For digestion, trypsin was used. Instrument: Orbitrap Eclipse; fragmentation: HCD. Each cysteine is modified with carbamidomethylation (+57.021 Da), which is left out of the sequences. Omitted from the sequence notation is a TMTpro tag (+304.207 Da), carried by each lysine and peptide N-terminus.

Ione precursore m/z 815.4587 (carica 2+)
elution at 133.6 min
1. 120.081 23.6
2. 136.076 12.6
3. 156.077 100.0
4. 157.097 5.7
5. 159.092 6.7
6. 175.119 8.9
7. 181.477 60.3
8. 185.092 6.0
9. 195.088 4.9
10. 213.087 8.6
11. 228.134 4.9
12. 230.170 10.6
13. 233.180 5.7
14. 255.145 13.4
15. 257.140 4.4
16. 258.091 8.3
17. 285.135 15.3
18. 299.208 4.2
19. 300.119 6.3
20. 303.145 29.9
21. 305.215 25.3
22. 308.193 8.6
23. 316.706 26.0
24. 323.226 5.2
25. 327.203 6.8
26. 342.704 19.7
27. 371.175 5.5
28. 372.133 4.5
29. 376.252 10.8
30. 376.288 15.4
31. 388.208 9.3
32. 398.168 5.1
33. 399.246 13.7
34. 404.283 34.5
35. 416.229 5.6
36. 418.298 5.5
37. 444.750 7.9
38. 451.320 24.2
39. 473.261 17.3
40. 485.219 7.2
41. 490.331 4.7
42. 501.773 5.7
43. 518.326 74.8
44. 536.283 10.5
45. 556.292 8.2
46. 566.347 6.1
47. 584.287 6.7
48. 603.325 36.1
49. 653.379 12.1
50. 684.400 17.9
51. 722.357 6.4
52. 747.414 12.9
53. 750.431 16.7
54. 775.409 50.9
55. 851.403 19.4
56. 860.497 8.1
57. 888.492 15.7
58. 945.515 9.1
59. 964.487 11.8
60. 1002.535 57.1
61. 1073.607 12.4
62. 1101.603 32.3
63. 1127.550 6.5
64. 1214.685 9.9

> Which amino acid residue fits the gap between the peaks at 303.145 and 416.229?
The interval measures 113.084 and matches leucine or isoleucine (L/I), residue mass 113.084.

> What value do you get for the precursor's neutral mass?
With 1.00728 as the proton mass, (m/z − 1.00728) × 2 = 1628.903 Da.

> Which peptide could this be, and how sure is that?
VNPCIGGVILFH
Confidence: firm, 99%

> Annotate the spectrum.
| m/z | ion |
|---|---|
| 156.077 | y1 |
| 518.326 | b2 |
| 1002.535 | b7 |
| 775.409 | b4 |
| 404.283 | b1 |
| 1101.603 | b8 |
| 303.145 | y2 |
| 305.215 | tag ion |
| 120.081 | imm. F |
| 888.492 | b5 |
| 376.288 | a1 |
| 285.135 | y2-H2O |
| 747.414 | a4 |
| 1073.607 | a8 |
| 1214.685 | b9 |
| 945.515 | b6 |
| 258.091 | internal PC |
| 860.497 | a5 |
| 485.219 | internal NPCI |
| 327.203 | internal IGGV |
| 584.287 | internal PCIGGV |
| 157.097 | internal GV |
| 416.229 | y3 |
| 371.175 | internal PCI |
| 228.134 | internal IGG |
| 490.331 | a2 |
| 372.133 | internal NPC |

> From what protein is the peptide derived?
Fructose-bisphosphate aldolase A (ALDOA, P04075, Homo sapiens), residues 70 to 81; it is shared, with other genes numbering 3.

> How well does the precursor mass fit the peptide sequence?
m/z (calc) = 815.4589; error = -0.3 ppm.